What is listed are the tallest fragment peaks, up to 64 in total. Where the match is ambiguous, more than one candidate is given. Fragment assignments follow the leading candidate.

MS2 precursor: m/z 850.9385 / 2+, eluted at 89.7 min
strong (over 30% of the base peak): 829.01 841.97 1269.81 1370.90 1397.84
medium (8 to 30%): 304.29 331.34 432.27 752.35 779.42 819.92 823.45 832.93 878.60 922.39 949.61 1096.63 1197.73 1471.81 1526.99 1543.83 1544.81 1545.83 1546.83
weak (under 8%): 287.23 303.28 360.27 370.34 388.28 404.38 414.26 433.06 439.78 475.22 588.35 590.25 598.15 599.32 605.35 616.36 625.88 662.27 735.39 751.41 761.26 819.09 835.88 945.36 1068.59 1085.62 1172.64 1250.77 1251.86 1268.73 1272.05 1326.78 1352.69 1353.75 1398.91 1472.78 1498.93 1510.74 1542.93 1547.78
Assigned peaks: y2 at 304.29; y5 at 605.35; y6 at 752.35; y7 at 823.45; y8 at 922.39; y9 at 1085.62; y10 at 1172.64; y11 at 1269.81; y12 at 1370.90; b1 at 331.34; b2 at 432.27; b4 at 616.36; b5 at 779.42; b6 at 878.60; b7 at 949.61; b8 at 1096.63; b9 at 1197.73; b10 at 1268.73; b11 at 1397.84; b12 at 1526.99; y2-NH3 at 287.23; y6-NH3 at 735.39; y12-H2O at 1352.69; y12-NH3 at 1353.75; b2-H2O at 414.26; b10-H2O at 1250.77; a1 at 303.28; a2 at 404.38; a5 at 751.41; a12 at 1498.93; p-H2O++ at 841.97; b11 13C at 1398.91
Call: (+229.16)-TTPSYVAFTAEER
Match confidence: 99%
Elemental formula: C73[13C]4H118N17[15N]O25
Calculated monoisotopic mass: 1699.8620 Da
Precursor neutral mass: 1699.862 Da
Order taken from the database: none

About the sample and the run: Source organism: Paratrimastix pyriformis. Conditions of this sample: material: cells; tmt channels: differential centrifugation subcellular fractions (LOPIT). Proteins were cut into peptides with trypsin. MS instrument: Orbitrap Fusion | fragmentation: CID. Fragment masses are of low resolution, good to about 0.5 m/z.